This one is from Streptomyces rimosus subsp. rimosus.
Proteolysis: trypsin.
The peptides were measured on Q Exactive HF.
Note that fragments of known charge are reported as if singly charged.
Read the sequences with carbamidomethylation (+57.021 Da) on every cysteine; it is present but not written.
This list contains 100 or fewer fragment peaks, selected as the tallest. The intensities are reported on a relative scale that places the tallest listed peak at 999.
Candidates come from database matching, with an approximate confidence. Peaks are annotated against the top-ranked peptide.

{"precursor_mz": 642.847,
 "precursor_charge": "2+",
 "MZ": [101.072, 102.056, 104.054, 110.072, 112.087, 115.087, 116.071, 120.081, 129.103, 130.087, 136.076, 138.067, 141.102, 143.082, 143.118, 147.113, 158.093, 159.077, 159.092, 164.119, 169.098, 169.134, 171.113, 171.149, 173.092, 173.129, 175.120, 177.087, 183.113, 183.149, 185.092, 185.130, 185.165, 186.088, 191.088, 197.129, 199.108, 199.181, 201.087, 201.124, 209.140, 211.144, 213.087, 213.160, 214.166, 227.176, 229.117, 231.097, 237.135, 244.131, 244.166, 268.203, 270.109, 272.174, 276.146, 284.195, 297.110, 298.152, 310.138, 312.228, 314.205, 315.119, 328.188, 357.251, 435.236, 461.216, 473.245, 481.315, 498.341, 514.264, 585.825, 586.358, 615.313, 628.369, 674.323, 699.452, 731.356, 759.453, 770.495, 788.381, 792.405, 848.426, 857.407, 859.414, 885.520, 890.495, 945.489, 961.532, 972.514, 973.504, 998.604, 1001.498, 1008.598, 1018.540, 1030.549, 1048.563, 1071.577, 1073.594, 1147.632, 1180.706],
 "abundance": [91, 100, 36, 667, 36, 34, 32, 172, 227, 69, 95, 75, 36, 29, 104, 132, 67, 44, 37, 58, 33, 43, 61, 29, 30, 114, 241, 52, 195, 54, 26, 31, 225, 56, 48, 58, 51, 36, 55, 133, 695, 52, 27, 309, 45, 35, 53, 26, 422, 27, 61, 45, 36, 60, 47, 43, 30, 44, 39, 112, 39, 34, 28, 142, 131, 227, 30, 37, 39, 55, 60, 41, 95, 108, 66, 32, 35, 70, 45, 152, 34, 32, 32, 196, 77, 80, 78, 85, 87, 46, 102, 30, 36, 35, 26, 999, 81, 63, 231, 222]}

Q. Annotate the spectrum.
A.
ion	m/z
immonium M	104.054
immonium H	110.072
immonium R-17	112.087
immonium F	120.081
y1-17	158.093
y1	175.120
a2	209.140
b2	237.135
y4-17	481.315
y4	498.341
y6	759.453
y7	890.495
y8	961.532
y9-18	1030.549
y9	1048.563
y10	1147.632

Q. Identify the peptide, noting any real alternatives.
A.
1. HVSAMFNPLLR | 99%

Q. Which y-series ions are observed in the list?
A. y1, y4, y6, y7, y8, y9 and y10.

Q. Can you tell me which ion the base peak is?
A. The ion at m/z 1048.563 is y9, corresponding to the last 9 residues (SAMFNPLLR), charge 1+.